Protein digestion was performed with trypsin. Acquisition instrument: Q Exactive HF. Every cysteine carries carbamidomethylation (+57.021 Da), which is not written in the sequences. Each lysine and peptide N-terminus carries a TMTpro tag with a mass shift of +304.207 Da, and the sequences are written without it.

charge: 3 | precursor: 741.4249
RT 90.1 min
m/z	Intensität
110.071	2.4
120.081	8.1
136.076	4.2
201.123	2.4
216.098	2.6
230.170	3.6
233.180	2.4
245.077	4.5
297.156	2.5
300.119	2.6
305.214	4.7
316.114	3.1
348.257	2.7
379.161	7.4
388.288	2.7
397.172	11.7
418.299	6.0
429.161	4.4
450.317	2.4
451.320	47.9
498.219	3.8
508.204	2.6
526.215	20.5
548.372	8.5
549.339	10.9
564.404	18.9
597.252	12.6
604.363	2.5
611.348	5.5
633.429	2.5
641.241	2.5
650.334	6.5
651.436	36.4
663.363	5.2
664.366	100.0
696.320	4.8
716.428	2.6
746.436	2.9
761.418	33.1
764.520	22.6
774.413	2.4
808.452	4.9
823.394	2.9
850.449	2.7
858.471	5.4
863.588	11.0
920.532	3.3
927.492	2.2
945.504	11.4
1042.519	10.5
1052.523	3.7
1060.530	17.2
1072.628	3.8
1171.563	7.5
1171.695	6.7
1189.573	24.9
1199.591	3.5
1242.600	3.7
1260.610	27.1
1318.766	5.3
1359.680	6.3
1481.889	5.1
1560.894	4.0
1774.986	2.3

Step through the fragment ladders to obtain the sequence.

The precursor is at m/z 741.4249, its charge is 3+, and its neutral mass is 2221.253 Da.

For the y series, read from the C-terminus and start from water plus a proton (19.018):
y1 451.320: +432.302 = K(+304.21)
y2 564.404: +113.084 = L/I
y3 651.436: +87.032 = S
y4 764.520: +113.084 = L/I
y5 863.588: +99.068 = V
Going from the last y ion to the whole peptide (MH+): 1358.67 = a gap, not read here

From a start of one proton (1.007), the b ions read from the N-terminal end:
b1 418.299: +417.292 = L/I with the terminal +304.21
b2 549.339: +131.040 = M
b3 664.366: +115.027 = D
b4 761.418: +97.052 = P
b5 858.471: +97.053 = P
b6 945.504: +87.033 = S
b7 1060.530: +115.026 = D
b8 1189.573: +129.043 = E
b9 1260.610: +71.037 = A
b10 1359.680: +99.070 = V

Sequence matched: LMDPPSDEAVVLSIK (theoretical mass 2221.253 Da). Telling L from I takes more than these masses.

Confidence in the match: confident
Labelled peaks: 664.366 b3 | 451.320 y1 | 651.436 y3 | 761.418 b4 | 1260.610 b9 | 1189.573 b8 | 764.520 y4 | 526.215 internal-PPSDE | 564.404 y2 | 1060.530 b7 | 597.252 internal-PPSDEA | 397.172 internal-DPPS | 945.504 b6 | 863.588 y5 | 549.339 b2 | 1042.519 b7-H2O | 1171.563 b8-H2O | 1359.680 b10 | 418.299 b1 | 858.471 b5 | 305.214 tag ion | 245.077 internal-DE | 429.161 internal-PSDE | 1242.600 b9-H2O | 316.114 internal-DEA | 300.119 internal-PSD | 633.429 y3-H2O | 201.123 internal-LS | 927.492 b6-H2O